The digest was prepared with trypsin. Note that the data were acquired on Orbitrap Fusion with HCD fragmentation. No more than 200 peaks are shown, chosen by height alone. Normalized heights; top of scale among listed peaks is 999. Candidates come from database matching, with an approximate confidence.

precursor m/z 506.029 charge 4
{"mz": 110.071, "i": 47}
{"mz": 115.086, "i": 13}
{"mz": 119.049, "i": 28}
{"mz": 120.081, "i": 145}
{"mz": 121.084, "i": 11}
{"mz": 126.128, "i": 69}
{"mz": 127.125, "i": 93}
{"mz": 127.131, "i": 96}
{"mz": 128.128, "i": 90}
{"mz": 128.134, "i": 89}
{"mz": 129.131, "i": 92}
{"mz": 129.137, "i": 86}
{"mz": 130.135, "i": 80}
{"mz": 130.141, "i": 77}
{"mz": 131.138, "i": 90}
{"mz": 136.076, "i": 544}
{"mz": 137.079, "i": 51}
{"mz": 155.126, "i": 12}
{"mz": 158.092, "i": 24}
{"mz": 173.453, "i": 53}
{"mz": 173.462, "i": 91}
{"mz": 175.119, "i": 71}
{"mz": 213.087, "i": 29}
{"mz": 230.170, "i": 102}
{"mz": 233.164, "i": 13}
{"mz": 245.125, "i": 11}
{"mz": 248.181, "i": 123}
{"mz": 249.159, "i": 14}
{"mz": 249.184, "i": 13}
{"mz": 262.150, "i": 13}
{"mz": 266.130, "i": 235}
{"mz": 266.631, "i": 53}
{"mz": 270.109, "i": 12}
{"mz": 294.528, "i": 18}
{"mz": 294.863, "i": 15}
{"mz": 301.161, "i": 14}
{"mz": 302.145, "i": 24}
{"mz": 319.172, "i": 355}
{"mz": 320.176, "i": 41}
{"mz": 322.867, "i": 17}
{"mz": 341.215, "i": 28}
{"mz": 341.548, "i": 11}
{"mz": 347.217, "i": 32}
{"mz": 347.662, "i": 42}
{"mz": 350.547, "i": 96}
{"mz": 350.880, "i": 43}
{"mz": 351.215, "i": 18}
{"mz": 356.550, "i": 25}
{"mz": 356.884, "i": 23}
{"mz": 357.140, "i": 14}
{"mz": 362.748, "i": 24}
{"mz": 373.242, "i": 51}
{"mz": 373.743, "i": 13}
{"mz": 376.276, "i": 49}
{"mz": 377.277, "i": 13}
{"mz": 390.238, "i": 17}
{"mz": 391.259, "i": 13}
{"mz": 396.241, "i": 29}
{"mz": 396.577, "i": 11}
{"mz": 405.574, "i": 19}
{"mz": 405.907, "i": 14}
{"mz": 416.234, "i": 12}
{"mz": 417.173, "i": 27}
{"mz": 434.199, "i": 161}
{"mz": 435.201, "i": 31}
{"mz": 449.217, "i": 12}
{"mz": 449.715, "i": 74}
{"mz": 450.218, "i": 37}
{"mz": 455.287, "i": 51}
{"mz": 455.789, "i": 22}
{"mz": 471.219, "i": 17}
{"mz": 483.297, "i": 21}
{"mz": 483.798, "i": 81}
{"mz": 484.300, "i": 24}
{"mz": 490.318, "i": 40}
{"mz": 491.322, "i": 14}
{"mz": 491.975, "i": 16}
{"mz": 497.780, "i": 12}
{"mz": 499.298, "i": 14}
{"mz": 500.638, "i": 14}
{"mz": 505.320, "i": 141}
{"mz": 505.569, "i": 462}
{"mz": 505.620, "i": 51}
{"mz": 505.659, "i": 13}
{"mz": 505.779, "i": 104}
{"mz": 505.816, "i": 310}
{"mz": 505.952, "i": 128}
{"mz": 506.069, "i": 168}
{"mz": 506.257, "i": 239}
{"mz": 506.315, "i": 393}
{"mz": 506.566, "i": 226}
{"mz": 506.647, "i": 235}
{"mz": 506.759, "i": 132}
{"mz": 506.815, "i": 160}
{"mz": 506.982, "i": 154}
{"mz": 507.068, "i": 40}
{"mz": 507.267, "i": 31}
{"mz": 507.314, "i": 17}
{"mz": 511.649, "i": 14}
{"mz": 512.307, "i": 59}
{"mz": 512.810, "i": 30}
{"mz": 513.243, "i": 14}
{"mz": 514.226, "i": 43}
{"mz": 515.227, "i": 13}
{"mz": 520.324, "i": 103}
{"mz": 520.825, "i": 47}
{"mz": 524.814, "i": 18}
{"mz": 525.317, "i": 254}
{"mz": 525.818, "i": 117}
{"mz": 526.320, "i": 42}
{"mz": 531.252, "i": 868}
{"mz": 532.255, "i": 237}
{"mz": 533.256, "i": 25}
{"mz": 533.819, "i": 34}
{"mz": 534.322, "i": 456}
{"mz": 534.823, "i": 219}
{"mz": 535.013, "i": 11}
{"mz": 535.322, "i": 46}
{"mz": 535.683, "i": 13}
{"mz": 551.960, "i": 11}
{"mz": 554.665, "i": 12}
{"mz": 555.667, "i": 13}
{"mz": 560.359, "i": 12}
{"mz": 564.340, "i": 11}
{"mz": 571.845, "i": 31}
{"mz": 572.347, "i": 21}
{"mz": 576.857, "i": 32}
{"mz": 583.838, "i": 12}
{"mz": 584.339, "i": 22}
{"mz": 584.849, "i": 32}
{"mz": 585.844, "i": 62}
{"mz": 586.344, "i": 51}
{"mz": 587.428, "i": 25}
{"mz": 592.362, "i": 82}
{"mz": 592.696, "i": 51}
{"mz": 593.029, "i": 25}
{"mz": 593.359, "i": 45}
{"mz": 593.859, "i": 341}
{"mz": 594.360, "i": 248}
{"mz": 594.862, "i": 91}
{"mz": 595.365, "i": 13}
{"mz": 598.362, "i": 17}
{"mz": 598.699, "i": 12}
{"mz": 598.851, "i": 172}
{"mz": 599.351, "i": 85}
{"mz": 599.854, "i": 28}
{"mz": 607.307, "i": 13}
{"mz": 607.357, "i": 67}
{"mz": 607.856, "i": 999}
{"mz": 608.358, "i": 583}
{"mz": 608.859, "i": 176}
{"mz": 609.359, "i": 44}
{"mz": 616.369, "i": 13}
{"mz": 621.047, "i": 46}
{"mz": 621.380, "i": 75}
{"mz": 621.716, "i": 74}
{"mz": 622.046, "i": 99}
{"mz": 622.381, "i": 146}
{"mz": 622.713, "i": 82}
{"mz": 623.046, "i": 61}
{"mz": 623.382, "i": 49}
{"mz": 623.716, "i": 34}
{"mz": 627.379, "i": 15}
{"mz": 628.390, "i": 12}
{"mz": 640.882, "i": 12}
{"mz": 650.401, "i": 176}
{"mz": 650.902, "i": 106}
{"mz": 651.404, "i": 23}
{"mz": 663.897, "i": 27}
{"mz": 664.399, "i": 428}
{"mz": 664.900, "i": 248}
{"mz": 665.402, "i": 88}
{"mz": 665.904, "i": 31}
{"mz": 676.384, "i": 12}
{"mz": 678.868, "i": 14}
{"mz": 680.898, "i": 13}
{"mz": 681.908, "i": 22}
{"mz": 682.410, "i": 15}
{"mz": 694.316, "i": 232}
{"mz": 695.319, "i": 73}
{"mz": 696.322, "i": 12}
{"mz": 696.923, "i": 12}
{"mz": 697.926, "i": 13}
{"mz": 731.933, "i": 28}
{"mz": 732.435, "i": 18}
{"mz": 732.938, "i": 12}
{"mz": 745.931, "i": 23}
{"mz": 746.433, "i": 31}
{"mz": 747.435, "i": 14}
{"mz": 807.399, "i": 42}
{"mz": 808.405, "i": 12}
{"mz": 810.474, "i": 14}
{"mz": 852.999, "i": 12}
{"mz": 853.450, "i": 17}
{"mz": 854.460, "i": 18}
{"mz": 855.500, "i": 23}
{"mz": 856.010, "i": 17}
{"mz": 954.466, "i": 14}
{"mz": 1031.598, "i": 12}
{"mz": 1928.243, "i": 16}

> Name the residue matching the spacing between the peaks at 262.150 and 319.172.
The interval measures 57.022 and matches glycine (G), residue mass 57.021.

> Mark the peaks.
b7²⁺ at 607.856, y5 at 531.252, b7²⁺ isotope at 608.358, imm Y at 136.076, b6²⁺ at 534.322, b8²⁺ at 664.399, y3 at 319.172, b6-H2O²⁺ at 525.317, b8²⁺ isotope at 664.900, y5 isotope at 532.255, y5²⁺ at 266.130, y6 at 694.316, b6²⁺ isotope at 534.823, b7²⁺ 2nd isotope at 608.859, b7-H2O²⁺ at 598.851, y4 at 434.199, imm F at 120.081, b6-H2O²⁺ isotope at 525.818, tag ion at 230.170, tag reporter at 127.131, tag reporter at 127.125, tag reporter at 129.131, tag reporter at 131.138, tag reporter at 128.128, tag reporter at 128.134, b8²⁺ 2nd isotope at 665.402, tag reporter at 129.137, b7-H2O²⁺ isotope at 599.351, b5²⁺ at 483.798, tag reporter at 130.135, tag reporter at 130.141, y6 isotope at 695.319, y1 at 175.119, tag reporter at 126.128, y5²⁺ isotope at 266.631, imm Y isotope at 137.079, b4²⁺ at 455.287, imm H at 110.071, b6²⁺ 2nd isotope at 535.322, b7²⁺ 3rd isotope at 609.359, y5-NH3 at 514.226, b6-H2O²⁺ 2nd isotope at 526.320, y6²⁺ at 347.662, y7 at 807.399, y3 isotope at 320.176, y4 isotope at 435.201, b9²⁺ isotope at 746.433, b8²⁺ 3rd isotope at 665.904, internal-PD at 213.087, b7-H2O²⁺ 2nd isotope at 599.854, y4-NH3 at 417.173, b6³⁺ at 356.550, y5 2nd isotope at 533.256, b1 at 587.428, y1-NH3 at 158.092, b2²⁺ at 362.748, b5²⁺ isotope at 484.300, y3-NH3 at 302.145, b9²⁺ at 745.931, b6³⁺ isotope at 356.884, b4²⁺ isotope at 455.789, b7³⁺ at 405.574, b5³⁺ at 322.867, y5-H2O at 513.243, internal-PDGS at 357.140, y3-H2O at 301.161, y8 at 954.466, b7³⁺ isotope at 405.907, y5-NH3 isotope at 515.227, b3²⁺ at 391.259, y2 at 262.150, internal-PDG at 270.109, y7 isotope at 808.405, y6 2nd isotope at 696.322, imm F isotope at 121.084, y2-NH3 at 245.125

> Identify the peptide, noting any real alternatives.
* [TMT6plex]-K[TMT6plex]HGQGTFIYPDGSR: 99%

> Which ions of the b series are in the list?
b1, b2, b3, b4, b5, b6, b7, b8 and b9.

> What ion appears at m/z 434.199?
m/z 434.199 = y4; the last 4 residues (DGSR), charge 1+.

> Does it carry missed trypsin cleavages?
The count is 1, after K1.